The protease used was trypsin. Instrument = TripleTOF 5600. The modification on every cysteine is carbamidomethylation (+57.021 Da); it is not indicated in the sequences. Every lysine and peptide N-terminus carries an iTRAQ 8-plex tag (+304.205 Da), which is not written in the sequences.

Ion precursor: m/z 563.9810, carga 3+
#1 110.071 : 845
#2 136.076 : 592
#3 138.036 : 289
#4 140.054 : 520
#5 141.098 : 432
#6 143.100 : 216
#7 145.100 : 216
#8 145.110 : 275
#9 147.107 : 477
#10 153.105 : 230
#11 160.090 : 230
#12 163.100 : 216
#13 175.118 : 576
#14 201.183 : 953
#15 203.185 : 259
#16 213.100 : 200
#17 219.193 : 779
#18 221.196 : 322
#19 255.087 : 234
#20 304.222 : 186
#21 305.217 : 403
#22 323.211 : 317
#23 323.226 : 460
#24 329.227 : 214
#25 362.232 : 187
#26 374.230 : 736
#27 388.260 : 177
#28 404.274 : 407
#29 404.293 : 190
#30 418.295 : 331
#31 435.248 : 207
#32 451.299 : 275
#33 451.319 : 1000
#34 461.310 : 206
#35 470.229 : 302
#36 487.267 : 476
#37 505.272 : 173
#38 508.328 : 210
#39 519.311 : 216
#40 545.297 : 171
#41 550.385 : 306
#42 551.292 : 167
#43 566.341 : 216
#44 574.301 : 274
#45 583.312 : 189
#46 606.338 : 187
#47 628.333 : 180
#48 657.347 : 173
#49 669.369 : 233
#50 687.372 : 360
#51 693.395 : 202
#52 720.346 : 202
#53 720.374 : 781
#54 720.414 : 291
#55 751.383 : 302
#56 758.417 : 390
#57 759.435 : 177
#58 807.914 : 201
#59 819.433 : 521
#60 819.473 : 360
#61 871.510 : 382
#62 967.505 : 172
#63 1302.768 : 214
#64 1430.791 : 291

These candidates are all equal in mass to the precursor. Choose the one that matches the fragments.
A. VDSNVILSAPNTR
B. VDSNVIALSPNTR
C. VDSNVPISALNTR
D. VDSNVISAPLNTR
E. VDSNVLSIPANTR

Option B.

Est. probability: 99%
Peak assignments:
y(1): 175.12
b(1): 404.27
y(4)-NH3: 470.23
y(4): 487.27
b(2): 519.31
y(5): 574.30
b(3): 606.34
y(6)-H2O: 669.37
y(6): 687.37
b(4): 720.37
y(7): 758.42
y(8): 871.51